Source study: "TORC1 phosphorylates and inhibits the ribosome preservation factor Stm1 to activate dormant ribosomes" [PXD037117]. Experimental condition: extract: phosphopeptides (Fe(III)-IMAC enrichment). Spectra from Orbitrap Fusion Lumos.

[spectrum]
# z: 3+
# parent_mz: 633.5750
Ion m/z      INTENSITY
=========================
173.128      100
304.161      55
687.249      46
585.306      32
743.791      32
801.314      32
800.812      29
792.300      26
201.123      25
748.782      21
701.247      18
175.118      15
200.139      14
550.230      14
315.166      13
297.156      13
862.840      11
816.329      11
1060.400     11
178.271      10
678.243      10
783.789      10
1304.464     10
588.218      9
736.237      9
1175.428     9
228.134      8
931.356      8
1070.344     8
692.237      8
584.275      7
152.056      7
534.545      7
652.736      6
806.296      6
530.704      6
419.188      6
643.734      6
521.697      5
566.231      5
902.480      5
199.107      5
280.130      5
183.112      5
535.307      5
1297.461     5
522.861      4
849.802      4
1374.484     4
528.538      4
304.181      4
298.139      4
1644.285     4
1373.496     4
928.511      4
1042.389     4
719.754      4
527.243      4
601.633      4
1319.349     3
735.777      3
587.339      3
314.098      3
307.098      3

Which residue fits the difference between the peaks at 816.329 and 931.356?
A residue mass of 115.027, that of aspartate (D), matches the observed gap of 115.027.

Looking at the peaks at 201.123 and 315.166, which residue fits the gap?
The gap amounts to 114.043; the matching residue is asparagine (N) at residue mass 114.043.

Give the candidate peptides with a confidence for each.
SLNLS[Phospho]EDEDEHMDER
Match confidence: very high

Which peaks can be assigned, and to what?
173.128	a2
175.118	y1
183.112	b2-H2O
200.139	LN-CO internal
201.123	b2
228.134	LN internal
297.156	b3-H2O
298.139	b3-NH3
304.161	y2
315.166	b3
419.188	y3
521.697	y8-H2O++
530.704	y8++
550.230	y4
588.218	y9++
643.734	y10-H2O++
652.736	y10++
687.249	y11-H3PO4++
736.237	y11++
743.791	y12-H3PO4++
800.812	y13-H3PO4++
801.314	y13-H3PO4++ M+1
816.329	y6
849.802	y13++
931.356	y7
1042.389	y8-H2O
1060.400	y8
1175.428	y9
1304.464	y10
1373.496	y11-H3PO4
1374.484	y11-H3PO4 M+1

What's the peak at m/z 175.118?
m/z 175.118 is identified as y1, representing the last residue (R), charge 1+.